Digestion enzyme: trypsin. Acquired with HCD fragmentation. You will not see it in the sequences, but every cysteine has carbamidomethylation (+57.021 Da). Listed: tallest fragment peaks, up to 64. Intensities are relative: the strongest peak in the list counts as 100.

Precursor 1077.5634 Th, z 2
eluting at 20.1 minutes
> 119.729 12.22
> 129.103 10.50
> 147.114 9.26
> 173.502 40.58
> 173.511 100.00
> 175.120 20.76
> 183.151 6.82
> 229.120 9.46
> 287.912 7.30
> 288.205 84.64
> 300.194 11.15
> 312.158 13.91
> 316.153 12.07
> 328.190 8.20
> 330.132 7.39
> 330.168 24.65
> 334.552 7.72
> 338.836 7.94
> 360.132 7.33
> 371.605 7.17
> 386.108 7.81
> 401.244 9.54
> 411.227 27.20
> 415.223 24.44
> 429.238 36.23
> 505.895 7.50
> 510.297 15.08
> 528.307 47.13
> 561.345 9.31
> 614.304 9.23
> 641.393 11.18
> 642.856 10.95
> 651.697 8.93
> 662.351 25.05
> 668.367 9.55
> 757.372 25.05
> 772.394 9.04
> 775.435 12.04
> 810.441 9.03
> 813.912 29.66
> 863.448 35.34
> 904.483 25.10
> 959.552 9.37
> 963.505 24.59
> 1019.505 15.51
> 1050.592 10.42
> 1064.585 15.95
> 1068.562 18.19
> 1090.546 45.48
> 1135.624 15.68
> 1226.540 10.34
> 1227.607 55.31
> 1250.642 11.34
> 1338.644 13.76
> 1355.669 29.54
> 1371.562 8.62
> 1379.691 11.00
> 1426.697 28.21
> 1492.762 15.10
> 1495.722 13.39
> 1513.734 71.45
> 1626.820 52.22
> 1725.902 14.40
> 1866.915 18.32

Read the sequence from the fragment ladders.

The precursor ion (m/z 1077.5634, charge 2+) has a neutral mass of 2153.112 Da.

From the C-terminus, the y series, with water plus one proton (19.018) as its origin:
y1 175.120: +156.102 = R
y2 288.205: +113.085 = L/I
y 662.351: +374.146 = a gap (residues unknown)
y 775.435: +113.084 = L/I
y 904.483: +129.048 = E
y 1019.505: +115.022 = D
y 1090.546: +71.041 = A
y 1227.607: +137.061 = H
y 1355.669: +128.062 = Q
y 1426.697: +71.028 = A
y 1513.734: +87.037 = S
y 1626.820: +113.086 = L/I
y 1725.902: +99.082 = V
The whole peptide (MH+) lies 428.22 above the last y ion, matching a gap (residues unknown)

The b-ion series, read from the N-terminus, with a start of 1.007 (one proton):
b2 229.120: +228.113 = a gap, perhaps D + L/I, or E + V, or M + P
b3 330.168: +101.048 = T
b4 429.238: +99.070 = V
b5 528.307: +99.069 = V
b6 641.393: +113.086 = L/I
b 1064.585: +423.192 = a gap (residues unknown)
b 1135.624: +71.039 = A
b 1250.642: +115.018 = D
b 1379.691: +129.049 = E
b 1492.762: +113.071 = L/I
b 1866.915: +374.153 = a gap (residues unknown)
Gap from the last b ion to MH+ - H2O: 269.19 = a gap, perhaps L/I + R

These singly charged ions give only part of the sequence: [gap 228.113]TVVLSAQHADEL[gap 374.153]LR. I and L are not distinguished.

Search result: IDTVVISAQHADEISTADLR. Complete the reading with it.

ID weighs 228.111, for the gap of 228.113.
STAD weighs 374.144, for the gap of 374.153.
Total: 2153.096 Da calculated, 2153.112 Da from the precursor.

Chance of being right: 0.99
Peak assignments: [(175.12, "y1"), (229.12, "b2"), (288.21, "y2"), (300.19, "TVV internal"), (312.16, "b3-H2O"), (316.15, "DTV internal"), (330.17, "b3"), (401.24, "a4"), (411.23, "b4-H2O"), (415.22, "DTVV internal"), (429.24, "b4"), (510.30, "b5-H2O"), (528.31, "b5"), (614.30, "y11^2+"), (641.39, "b6"), (662.35, "y6"), (757.37, "y14^2+"), (775.44, "y7"), (813.91, "y15^2+"), (863.45, "y16^2+"), (904.48, "y8"), (963.51, "y18^2+"), (1019.51, "y9"), (1064.59, "b10"), (1068.56, "precursor-H2O^2+"), (1090.55, "y10"), (1135.62, "b11"), (1227.61, "y11"), (1250.64, "b12"), (1338.64, "y12-NH3"), (1355.67, "y12"), (1379.69, "b13"), (1426.70, "y13"), (1492.76, "b14"), (1495.72, "y14-H2O"), (1513.73, "y14"), (1626.82, "y15"), (1725.90, "y16"), (1866.92, "b18")]